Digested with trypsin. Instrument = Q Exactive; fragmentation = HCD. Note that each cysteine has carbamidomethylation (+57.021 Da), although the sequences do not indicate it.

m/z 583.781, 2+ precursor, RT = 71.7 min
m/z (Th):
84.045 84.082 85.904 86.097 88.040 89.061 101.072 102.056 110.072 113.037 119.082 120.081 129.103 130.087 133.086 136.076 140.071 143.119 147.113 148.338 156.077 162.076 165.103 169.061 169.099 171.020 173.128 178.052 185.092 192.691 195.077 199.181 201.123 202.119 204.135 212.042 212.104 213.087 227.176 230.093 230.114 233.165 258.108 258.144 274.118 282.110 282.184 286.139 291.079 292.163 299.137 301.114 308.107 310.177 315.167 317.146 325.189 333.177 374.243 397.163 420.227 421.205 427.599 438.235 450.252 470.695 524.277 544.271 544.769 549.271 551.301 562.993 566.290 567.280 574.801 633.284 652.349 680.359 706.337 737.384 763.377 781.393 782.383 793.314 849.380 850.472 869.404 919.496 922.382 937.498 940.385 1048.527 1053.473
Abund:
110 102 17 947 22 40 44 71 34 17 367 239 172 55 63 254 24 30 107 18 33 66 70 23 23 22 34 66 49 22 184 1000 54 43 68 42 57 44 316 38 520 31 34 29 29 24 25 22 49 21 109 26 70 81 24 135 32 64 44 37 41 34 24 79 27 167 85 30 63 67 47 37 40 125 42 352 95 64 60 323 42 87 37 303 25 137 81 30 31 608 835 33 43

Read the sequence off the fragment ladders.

From precursor m/z 583.781 and charge 2+, the neutral mass comes to 1165.547 Da.

y-ion ladder, read starting at the C-terminus, from H2O plus a proton (19.018):
y1 147.113: +128.095 = K
y2 204.135: +57.022 = G
y3 333.177: +129.042 = E
y(n) 633.284: +300.107 = possibly H + Y, or N + W (order not shown)
y(n) 793.314: +160.030 = C(+57.02)
y(n) 940.385: +147.071 = F
y(n) 1053.473: +113.088 = L/I
Remainder from the last y ion to MH+: 113.08 = L/I

The b series is read from the N-terminus and starts from a proton (1.007):
b2 227.176: +226.169 = possibly L/I + L/I
b3 374.243: +147.067 = F

Combined: LLFC{300.107}EGK. These steps give only the mass of each gap. Leu and Ile weigh the same, so both are written L.

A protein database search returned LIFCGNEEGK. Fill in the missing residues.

GNE accounts for the 300.107 gap (calc. 300.107).
The peptide's calculated mass is 1165.544 Da.

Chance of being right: 99%
Peaks accounted for:
  147.113 y_1
  204.135 y_2
  333.177 y_3
  633.284 y_6
  317.146 y_6^2
  793.314 y_7
  397.163 y_7^2
  940.385 y_8
  470.695 y_8^2
  1053.473 y_9
  227.176 b_2
  374.243 b_3
  129.103 y_1-18
  130.087 y_1-17
  315.167 y_3-18
  922.382 y_8-18
  199.181 a_2
  301.114 internal GNE
  308.107 internal FC
  84.045 imm. E-18
  84.082 imm. K-17
  86.097 imm. L/I
  102.056 imm. E
  120.081 imm. F